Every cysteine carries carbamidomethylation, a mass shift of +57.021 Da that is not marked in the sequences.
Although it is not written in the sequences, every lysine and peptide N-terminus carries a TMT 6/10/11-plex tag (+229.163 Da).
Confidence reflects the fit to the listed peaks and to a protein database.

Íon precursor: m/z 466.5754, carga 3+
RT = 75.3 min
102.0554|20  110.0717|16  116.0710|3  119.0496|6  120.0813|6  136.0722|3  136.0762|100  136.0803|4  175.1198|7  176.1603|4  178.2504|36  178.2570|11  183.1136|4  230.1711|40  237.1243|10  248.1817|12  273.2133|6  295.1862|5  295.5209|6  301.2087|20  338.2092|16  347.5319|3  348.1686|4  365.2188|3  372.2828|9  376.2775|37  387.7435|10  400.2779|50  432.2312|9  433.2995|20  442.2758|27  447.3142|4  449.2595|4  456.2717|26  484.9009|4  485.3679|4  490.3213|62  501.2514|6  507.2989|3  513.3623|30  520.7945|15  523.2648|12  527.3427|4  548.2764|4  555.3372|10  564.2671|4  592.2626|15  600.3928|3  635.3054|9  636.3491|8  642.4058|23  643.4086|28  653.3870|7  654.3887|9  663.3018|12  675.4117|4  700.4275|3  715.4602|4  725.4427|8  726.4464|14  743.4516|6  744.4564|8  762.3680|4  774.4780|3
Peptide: SDCAVIGTW[Trp->Kynurenin]R [0.40] or none of these [0.60]
Measured neutral mass: 1396.704 Da
Explained peaks: [(175.12, "y1"), (230.17, "whole tag"), (348.17, "y2-NH3"), (432.23, "b2"), (523.26, "y4"), (564.27, "a3"), (592.26, "b3"), (635.31, "a4"), (636.35, "y5"), (663.30, "b4"), (762.37, "b5")]

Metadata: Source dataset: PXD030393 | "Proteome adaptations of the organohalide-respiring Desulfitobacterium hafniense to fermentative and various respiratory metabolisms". Sample from Desulfitobacterium hafniense DCB-2. Sample conditions: strain: DCB-2; material: cells; extract: OFF-Gel peptide fraction; fraction: 03. Protein digestion was performed with trypsin. Mass spectrometer: Orbitrap Fusion Lumos. Fragmentation method: HCD.